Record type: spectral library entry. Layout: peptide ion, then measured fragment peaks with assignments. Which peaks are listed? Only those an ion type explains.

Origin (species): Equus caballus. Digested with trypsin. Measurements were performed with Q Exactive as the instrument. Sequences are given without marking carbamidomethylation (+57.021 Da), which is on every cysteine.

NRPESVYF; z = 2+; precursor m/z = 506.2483
136.076,100.0 = imm Y
166.086,18.7 = y1
227.102,3.0 = internal PE
254.125,6.9 = b2-NH3
271.151,6.9 = b2
314.135,2.3 = internal PES
329.149,5.3 = y2
497.246,3.5 = b4
556.284,3.5 = a5
566.268,5.4 = b5-H2O
584.279,13.2 = b5
655.352,26.9 = a6
683.348,12.1 = b6
Probability: 0.99

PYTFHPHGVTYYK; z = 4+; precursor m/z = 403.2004
130.087,20.7 = y1-NH3
136.076,100.0 = imm Y
147.113,26.2 = y1
195.088,2.3 = internal HG
207.124,9.6 = internal HP-CO
233.129,26.6 = a2
235.119,20.8 = internal HP
237.123,20.1 = y3++
257.140,3.2 = internal FH-CO
261.124,10.9 = b2
265.118,9.3 = internal YT
285.134,4.5 = internal FH
292.141,6.1 = internal PHG
292.166,3.2 = y2-H2O
310.176,27.3 = y2
344.160,4.0 = b3-H2O
362.171,7.3 = b3
386.182,7.6 = internal TFH
473.240,7.5 = y3
574.288,6.8 = y4
618.304,3.7 = a5
646.298,5.7 = b5
964.490,3.1 = y8
Probability: 0.99